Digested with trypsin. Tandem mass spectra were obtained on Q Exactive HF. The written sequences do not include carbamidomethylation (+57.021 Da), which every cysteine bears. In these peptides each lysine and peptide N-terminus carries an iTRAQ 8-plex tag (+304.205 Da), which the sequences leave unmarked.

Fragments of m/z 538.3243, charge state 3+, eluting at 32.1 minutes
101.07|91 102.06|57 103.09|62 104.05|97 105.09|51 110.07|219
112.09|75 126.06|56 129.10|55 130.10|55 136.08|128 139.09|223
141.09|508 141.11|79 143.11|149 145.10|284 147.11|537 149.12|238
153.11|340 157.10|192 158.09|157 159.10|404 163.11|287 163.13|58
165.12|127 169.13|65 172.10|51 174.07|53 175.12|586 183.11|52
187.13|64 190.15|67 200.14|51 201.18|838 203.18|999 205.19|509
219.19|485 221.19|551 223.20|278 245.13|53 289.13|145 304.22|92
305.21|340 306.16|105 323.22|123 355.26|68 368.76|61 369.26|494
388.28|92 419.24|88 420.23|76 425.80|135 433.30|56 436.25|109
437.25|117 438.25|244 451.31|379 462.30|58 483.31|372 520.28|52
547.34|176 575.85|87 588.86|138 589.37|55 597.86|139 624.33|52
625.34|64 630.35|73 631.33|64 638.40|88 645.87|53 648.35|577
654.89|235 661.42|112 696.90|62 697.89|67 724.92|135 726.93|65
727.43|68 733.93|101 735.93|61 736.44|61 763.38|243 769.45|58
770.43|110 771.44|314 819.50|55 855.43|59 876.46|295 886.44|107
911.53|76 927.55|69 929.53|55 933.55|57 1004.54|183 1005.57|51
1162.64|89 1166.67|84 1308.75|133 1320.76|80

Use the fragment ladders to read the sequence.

Charge 3+ and m/z 538.3243 put the neutral mass of the precursor at 1611.951 Da.

The y-ion series, read from the C-terminus, with a start of 19.018 (water plus a proton):
y1 175.12: +156.10 = R
y2 306.16: +131.04 = M
y3 419.24: +113.08 = L/I
y4 520.28: +101.04 = T
y5 648.35: +128.07 = Q
y6 763.38: +115.03 = D
y7 876.46: +113.08 = L/I
Delta (MH+ - last y): 736.50 = K(+304.21) with the terminal +304.21

KLDQTIMR, calculated mass 1611.959 Da, is the peptide that was matched. Caveat: nothing in these steps tells L from I.

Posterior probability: 0.99
Fragment ions:
y1	175.12
y2	306.16
y3	419.24
y4	520.28
y5	648.35
y6	763.38
y7	876.46
b1(2+)	369.26
b2(2+)	425.80
b3(2+)	483.31
b4(2+)	547.34
b5(2+)	597.86
y1-NH3	158.09
y2-NH3	289.13
y5-H2O	630.35
y5-NH3	631.33
b5-H2O(2+)	588.86
imm(Q)	101.07
imm(M)	104.05
imm(R-NH3)	112.09